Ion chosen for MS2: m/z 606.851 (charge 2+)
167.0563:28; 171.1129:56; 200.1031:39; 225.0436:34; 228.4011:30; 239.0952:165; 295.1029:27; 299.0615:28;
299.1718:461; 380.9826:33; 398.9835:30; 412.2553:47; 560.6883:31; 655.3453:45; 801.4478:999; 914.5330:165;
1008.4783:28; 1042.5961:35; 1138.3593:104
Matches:
1. VAQLPAASAEKK 0.90
Modified residues: none
Formula: C53H93N15O17
Calculated mass: 1211.6874 Da
Matched intensity: 76%
Cleavages seen: 3 of 11
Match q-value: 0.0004
Taxon: Trichoplusia ni
Measured neutral mass: 1211.687 Da
Interpreted peaks: 801.45 y(8); 299.17 b(3); 914.53 y(9); 171.11 b(2); 412.26 b(4); 200.10 internal AQ; 1042.60 y(10)

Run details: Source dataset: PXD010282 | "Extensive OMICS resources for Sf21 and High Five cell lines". Species listed for the study: Spodoptera frugiperda and Trichoplusia ni. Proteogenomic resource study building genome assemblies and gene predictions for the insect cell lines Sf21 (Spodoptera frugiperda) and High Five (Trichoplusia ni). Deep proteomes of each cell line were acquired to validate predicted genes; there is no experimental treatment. The sample: strain: High Five; material: cells; extract: tryptic peptides, high pH reversed-phase prefractionated; method: MaxQuant Andromeda peak list, HCD FTMS. Proteolysis was carried out with trypsin. Fragment peaks have been charge-reduced to 1+ wherever their charge could be determined.